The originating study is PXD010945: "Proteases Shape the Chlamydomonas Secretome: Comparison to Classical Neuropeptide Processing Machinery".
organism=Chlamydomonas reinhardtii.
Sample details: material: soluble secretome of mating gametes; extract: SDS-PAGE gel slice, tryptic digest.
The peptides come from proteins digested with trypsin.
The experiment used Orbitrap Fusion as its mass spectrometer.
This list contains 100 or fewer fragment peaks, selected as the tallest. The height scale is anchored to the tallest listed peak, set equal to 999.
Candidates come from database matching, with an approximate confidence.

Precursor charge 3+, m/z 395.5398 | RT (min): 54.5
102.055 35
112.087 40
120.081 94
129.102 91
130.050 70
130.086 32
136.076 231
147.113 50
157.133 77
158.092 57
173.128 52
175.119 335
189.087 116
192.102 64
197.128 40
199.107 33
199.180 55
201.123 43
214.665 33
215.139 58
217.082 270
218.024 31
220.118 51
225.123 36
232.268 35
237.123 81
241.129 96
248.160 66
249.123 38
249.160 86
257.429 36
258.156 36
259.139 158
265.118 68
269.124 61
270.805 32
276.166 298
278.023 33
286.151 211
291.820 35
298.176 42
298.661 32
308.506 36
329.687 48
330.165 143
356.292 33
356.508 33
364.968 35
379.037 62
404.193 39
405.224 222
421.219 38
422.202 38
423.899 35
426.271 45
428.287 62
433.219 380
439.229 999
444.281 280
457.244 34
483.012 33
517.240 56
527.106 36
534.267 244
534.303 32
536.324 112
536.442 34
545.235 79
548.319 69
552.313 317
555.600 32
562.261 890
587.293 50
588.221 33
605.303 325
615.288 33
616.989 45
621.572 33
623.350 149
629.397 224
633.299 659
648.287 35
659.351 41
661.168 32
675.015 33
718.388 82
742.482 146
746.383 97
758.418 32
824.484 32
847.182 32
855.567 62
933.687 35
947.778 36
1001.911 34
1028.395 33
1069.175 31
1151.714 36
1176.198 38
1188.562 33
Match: REFEALYTR
ID confidence: 99%
Next best: nothing close
Modifications: none; Elemental formula: C53H81N15O16; Calculated monoisotopic mass: 1183.5986 Da; Matched intensity: 61%; Source protein: arginine--tRNA ligase (CHLRE_03g143887v5, A0A2K3DV46); Position in protein: 260-268; Organism: Chlamydomonas reinhardtii; Stretches of unproven order: R1-E2
Ions assigned:
* 439.23 = y3
* 562.26 = b4
* 633.30 = b5
* 433.22 = b3
* 175.12 = y1
* 605.30 = a5
* 552.31 = y4
* 276.17 = y2
* 534.27 = a4
* 136.08 = Y immonium
* 405.22 = a3
* 286.15 = b2
* 259.14 = y2-NH3
* 623.35 = y5
* 746.38 = b6
* 120.08 = F immonium
* 718.39 = a6
* 237.12 = internal YT-CO
* 545.24 = b4-NH3
* 265.12 = internal YT
* 269.12 = b2-NH3
* 158.09 = y1-NH3
* 220.12 = y3++
* 112.09 = R-NH3 immonium
* 422.20 = y3-NH3
* 421.22 = y3-H2O
* 258.16 = a2
* 102.06 = E immonium
* 615.29 = b5-H2O
* 534.30 = y4-H2O